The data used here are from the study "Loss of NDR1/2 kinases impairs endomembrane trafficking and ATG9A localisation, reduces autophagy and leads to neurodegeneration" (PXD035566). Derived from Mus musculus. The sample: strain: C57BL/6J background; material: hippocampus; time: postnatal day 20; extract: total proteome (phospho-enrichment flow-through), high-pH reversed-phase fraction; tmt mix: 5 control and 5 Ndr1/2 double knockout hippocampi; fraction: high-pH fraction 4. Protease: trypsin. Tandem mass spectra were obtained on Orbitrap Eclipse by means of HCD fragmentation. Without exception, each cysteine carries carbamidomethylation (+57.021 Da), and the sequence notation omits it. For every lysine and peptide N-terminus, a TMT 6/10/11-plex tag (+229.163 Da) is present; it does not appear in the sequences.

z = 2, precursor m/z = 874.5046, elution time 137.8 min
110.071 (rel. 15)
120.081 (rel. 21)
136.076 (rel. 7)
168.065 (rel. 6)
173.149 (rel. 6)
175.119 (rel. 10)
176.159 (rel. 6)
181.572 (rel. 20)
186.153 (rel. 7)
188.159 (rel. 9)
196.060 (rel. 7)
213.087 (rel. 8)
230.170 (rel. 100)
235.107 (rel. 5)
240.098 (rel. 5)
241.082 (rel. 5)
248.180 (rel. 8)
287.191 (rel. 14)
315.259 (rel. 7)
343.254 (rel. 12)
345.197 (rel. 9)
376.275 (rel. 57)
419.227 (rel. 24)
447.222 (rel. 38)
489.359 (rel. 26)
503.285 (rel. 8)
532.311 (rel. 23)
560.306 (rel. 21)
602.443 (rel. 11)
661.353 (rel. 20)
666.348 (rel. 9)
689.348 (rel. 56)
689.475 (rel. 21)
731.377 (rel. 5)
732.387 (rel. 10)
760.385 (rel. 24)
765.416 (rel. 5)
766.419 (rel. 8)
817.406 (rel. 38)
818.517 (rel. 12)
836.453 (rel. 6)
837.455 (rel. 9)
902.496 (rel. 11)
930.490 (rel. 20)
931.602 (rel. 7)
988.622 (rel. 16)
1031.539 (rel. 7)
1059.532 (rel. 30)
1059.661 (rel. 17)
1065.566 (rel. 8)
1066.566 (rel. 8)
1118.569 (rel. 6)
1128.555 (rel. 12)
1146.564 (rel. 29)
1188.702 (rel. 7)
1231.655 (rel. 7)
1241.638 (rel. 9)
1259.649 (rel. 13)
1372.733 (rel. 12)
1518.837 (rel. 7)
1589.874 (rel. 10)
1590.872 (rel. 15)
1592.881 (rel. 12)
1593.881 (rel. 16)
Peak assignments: 376.275 y1 | 489.359 y2 | 602.443 y3 | 689.475 y4 | 818.517 y5 | 931.602 y6 | 988.622 y7 | 1059.661 y8 | 1188.702 y9 | 287.191 b1 | 447.222 b2 | 560.306 b3 | 689.348 b4 | 760.385 b5 | 817.406 b6 | 930.490 b7 | 1059.532 b8 | 1146.564 b9 | 1259.649 b10 | 1372.733 b11 | 1128.555 b9-H2O | 1241.638 b10-H2O | 419.227 a2 | 532.311 a3 | 661.353 a4 | 732.387 a5 | 902.496 a7 | 1031.539 a8 | 1118.569 a9 | 1231.655 a10 | 230.170 tag ion
Candidate sequences:
1) GCLEAGLESLLK: 99%
PTMs: only the fixed ones | Chemical formula: C71[13C]8H136N16[15N]2O23S | Mass error: -0.5 ppm | Intensity explained: 70% | Backbone bonds with an ion: 11 of 11 | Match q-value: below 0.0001 | Protein: F-box only protein 41 (Fbxo41, Q6NS60)